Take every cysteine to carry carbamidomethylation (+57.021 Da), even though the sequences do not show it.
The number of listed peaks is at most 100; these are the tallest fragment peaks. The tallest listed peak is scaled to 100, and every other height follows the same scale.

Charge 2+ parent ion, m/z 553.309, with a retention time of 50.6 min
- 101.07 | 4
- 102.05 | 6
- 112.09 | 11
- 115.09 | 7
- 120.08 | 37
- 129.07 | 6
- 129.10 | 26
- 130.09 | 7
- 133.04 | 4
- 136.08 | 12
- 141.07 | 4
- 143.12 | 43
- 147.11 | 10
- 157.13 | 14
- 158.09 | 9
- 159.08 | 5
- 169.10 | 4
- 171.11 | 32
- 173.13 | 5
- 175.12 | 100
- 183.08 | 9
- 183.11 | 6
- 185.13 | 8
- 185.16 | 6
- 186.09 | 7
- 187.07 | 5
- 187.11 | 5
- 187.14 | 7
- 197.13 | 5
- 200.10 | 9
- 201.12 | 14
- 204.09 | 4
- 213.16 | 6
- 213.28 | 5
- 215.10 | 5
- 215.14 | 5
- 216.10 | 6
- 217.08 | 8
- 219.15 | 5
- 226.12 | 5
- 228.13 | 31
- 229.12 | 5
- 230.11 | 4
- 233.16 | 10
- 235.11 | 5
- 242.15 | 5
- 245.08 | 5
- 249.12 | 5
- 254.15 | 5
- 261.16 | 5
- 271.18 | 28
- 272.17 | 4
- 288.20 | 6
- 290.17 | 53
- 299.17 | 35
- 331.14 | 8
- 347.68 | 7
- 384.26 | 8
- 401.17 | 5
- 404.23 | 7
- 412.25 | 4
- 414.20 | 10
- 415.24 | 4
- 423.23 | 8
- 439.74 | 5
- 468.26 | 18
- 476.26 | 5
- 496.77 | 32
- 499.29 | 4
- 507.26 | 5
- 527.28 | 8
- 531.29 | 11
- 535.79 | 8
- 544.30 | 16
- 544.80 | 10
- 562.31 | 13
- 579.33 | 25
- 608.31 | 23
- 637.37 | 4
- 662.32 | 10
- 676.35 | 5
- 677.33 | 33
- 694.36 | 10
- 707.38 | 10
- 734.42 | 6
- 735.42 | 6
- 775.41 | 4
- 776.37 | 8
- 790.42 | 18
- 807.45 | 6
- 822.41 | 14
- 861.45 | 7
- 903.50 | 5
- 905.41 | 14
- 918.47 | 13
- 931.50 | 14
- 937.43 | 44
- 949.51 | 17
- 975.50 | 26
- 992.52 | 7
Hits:
1. LGGAIDFTRR 0.99
PTMs: none
Formula: C48H80N16O14
Monoisotopic mass: 1104.6040 Da
Share of listed intensity explained: 58%
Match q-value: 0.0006
From protein: Collagen alpha-4(VI) chain (Col6a4, A0A2B4RH85)
Taxon: Stylophora pistillata
Observed mass: 1104.603 Da
Order not shown by the fragments: F7-R9
Matched peaks: y1 = 175.12 | y4 = 579.33 | y5 = 694.36 | y5++ = 347.68 | y6 = 807.45 | y6++ = 404.23 | y7++ = 439.74 | y8++ = 468.26 | y9 = 992.52 | y9++ = 496.77 | b2 = 171.11 | b3 = 228.13 | b4 = 299.17 | b5 = 412.25 | b6 = 527.28 | b9 = 931.50 | y1-NH3 = 158.09 | y3-NH3 = 415.24 | y4-NH3 = 562.31 | y5-H2O = 676.35 | y5-NH3 = 677.33 | y6-NH3 = 790.42 | y7-NH3 = 861.45 | y8-NH3 = 918.47 | y9-NH3 = 975.50 | a2 = 143.12 | a4 = 271.18 | a5 = 384.26 | a6 = 499.29 | a9 = 903.50 | p-H2O++ = 544.30 | p-NH3++ = 544.80 | internal GA-CO = 101.07 | internal GA = 129.07 | internal AI-CO = 157.13 | internal AI = 185.13 | internal GGA = 186.09 | internal ID-CO = 201.12 | internal ID = 229.12 | internal GAI = 242.15 | internal FT = 249.12 | immonium R-NH3 = 112.09 | immonium F = 120.08

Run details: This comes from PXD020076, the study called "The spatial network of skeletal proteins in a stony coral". Sampled organism(s): Stylophora pistillata. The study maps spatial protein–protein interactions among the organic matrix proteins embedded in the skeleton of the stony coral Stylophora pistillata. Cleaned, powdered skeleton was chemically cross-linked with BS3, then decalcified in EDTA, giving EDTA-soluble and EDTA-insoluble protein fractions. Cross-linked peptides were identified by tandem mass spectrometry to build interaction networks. Proteins were subjected to digestion with trypsin. MS used: Q Exactive HF.